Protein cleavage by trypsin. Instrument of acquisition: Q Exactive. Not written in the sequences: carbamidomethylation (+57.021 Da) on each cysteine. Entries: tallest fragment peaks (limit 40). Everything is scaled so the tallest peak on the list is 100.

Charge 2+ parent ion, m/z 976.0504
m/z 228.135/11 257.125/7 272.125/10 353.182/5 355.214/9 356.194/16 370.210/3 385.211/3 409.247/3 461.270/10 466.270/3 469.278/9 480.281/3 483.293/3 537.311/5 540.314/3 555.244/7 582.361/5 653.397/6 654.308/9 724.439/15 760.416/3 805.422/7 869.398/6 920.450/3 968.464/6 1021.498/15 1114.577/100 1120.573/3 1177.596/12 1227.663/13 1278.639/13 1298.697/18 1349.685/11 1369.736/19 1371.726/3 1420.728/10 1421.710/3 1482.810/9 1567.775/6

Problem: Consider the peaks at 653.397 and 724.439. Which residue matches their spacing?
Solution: For a gap of 71.042, the match is alanine (A), with residue mass 71.037.

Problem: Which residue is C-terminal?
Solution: It is lysine (K).

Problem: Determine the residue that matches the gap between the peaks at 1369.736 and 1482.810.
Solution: With a residue mass of 113.084, leucine or isoleucine (L/I) matches the gap of 113.074.

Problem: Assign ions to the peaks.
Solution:
y_4: 461.270
y_7: 760.416
y_11: 1114.577
y_12: 1227.663
y_13: 1298.697
y_14: 1369.736
y_15: 1482.810
b_2: 228.135
b_3: 356.194
b_4: 469.278
b_5: 582.361
b_6: 653.397
b_7: 724.439
internal-QQ: 257.125
internal-QQL: 370.210
internal-QQLL: 483.293
internal-PGAEEA: 555.244

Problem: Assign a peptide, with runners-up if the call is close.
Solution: {"VQQLLAAIPGAEEAVSQVK": 0.99}
Probably co-isolated: GDVLFAATGVTDGNMLSGVK [z=2] - b_3 272.125, b_4 385.211, y_8 805.422, y_9 920.450, y_10 1021.498, y_11 1120.573, y_12 1177.596, y_13 1278.639, y_14 1349.685, y_16 1567.775